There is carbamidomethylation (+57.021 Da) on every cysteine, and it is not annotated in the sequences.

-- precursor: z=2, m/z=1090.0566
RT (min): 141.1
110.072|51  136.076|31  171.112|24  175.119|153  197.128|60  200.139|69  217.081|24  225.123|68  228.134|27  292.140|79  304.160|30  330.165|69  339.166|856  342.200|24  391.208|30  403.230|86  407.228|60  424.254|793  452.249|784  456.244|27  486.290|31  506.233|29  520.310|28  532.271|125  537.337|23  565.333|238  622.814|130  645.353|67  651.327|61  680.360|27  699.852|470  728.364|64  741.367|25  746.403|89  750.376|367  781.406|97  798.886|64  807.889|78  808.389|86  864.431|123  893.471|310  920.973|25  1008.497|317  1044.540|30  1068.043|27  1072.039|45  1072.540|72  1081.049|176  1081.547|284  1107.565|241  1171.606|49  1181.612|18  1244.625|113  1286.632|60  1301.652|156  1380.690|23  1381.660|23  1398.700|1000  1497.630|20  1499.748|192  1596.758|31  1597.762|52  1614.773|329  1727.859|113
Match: (-17.03)-QINIIDTPGHVDFTIEVER
Est. probability: 90%
Other possibilities: (-17.03)-QINLIDTPGHVDFTIEVER [10%]
Mass alone cannot separate the I and L versions.
Monoisotopic mass: 2178.0957 Da
Precursor mass error: +1.4 ppm
Cleavages seen: 17 of 18
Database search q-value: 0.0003
Peak annotations, taking the likeliest candidate: [(110.072, "Imm-H"), (175.119, "y1"), (197.128, "a2"), (200.139, "int(IN-CO)"), (217.081, "int(DT)"), (225.123, "b2"), (228.134, "int(IN)"), (292.140, "int(PGH)"), (304.160, "y2"), (330.165, "int(IDT)"), (339.166, "b3"), (342.200, "int(IID)"), (391.208, "int(PGHV)"), (403.230, "y3"), (424.254, "a4"), (452.249, "b4"), (456.244, "int(NIID)"), (506.233, "int(PGHVD)"), (532.271, "y4"), (537.337, "a5"), (565.333, "b5"), (622.814, "y10²⁺"), (645.353, "y5"), (651.327, "y11²⁺"), (680.360, "b6"), (699.852, "y12²⁺"), (741.367, "y13-H2O²⁺"), (746.403, "y6"), (750.376, "y13²⁺"), (781.406, "b7"), (798.886, "y14-H2O²⁺"), (807.889, "y14²⁺"), (808.389, "y14²⁺+i"), (864.431, "y15²⁺"), (893.471, "y7"), (920.973, "y16²⁺"), (1008.497, "y8"), (1044.540, "a10"), (1072.540, "b10"), (1081.049, "prec-H2O²⁺"), (1081.547, "prec-NH3²⁺"), (1107.565, "y9"), (1171.606, "b11"), (1244.625, "y10"), (1286.632, "b12"), (1301.652, "y11"), (1380.690, "y12-H2O"), (1381.660, "y12-NH3"), (1398.700, "y12"), (1499.748, "y13"), (1596.758, "y14-H2O"), (1597.762, "y14-H2O+i"), (1614.773, "y14"), (1727.859, "y15")]

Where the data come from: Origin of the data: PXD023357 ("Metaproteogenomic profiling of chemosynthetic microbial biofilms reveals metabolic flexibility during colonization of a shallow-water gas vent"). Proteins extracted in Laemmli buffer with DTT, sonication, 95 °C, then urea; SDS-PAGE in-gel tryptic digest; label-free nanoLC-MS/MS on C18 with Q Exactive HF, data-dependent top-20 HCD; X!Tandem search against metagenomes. Recorded for this sample: organism: microbial mat metagenome (Epsilon- and Gammaproteobacteria); material: filamentous microbial biofilm; setting: shallow-water marine gas vent, about 3 m depth; extract: total protein, Laemmli buffer and urea, in-gel trypsin digest; method: label-free nanoLC-MS/MS, C18, Q Exactive HF, data-dependent acquisition. The peptides result from digestion with trypsin.